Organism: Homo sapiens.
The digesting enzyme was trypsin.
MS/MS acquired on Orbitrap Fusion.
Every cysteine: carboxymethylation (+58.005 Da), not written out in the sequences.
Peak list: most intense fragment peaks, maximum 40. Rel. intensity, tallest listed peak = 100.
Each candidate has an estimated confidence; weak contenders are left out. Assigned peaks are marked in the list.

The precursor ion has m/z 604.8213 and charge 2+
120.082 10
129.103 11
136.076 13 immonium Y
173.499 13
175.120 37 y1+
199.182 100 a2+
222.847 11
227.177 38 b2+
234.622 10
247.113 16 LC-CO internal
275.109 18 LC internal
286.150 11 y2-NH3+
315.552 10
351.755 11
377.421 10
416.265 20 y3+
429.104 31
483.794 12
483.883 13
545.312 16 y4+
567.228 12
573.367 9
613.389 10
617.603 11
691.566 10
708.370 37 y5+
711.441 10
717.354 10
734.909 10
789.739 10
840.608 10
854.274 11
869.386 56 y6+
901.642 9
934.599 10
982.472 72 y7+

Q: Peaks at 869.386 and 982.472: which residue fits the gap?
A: With a residue mass of 113.084, leucine or isoleucine (L/I) matches the gap of 113.086.

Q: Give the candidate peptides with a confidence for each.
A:
* LILCYEIQR (99%)

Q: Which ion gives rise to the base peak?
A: Identity of m/z 199.182: a2+ - the first 2 residues (LI), charge 1+, minus CO.